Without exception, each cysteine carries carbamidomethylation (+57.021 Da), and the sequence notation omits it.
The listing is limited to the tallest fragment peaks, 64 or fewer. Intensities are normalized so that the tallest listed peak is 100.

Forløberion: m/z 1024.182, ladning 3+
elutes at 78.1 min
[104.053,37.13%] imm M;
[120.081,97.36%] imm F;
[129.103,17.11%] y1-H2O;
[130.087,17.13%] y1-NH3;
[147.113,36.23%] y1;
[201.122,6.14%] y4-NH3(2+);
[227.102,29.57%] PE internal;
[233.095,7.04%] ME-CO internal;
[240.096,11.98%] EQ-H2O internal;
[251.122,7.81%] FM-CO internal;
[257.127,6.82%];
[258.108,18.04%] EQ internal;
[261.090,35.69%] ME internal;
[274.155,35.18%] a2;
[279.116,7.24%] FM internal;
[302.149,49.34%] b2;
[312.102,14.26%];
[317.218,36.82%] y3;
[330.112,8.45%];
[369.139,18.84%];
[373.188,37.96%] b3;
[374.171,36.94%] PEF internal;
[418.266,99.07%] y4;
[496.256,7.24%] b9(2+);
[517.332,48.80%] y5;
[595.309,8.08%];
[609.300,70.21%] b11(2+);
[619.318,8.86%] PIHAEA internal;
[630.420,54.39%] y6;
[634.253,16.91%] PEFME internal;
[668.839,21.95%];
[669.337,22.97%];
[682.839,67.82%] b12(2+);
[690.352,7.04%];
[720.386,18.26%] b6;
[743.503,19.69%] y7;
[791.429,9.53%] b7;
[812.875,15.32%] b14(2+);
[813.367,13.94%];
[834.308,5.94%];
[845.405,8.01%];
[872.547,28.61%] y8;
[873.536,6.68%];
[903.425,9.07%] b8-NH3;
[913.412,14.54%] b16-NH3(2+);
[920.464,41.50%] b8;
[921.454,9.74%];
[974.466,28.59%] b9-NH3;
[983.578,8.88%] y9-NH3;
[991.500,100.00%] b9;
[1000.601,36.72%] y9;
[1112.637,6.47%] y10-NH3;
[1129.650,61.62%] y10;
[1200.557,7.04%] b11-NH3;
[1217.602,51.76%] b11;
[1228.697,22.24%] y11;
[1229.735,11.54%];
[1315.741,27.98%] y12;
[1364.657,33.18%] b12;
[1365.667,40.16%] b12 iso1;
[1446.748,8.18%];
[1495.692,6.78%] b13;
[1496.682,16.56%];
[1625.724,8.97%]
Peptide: (+26.02)-QFAPIHAEAPEFMEMSVEQEILVTGIK (strong, 90%)
Calculated mass: 3069.5191 Da | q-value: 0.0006 | Measured neutral mass: 3069.524 Da

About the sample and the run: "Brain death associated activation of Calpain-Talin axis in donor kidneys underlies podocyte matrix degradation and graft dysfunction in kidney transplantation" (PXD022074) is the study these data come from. Sample source (organism): Homo sapiens. Sample conditions: run type: fraction series; material: kidney cortex biopsy, pooled; fraction: gel slice 13. Enzyme used for proteolysis: trypsin. These spectra were measured on Q Exactive HF.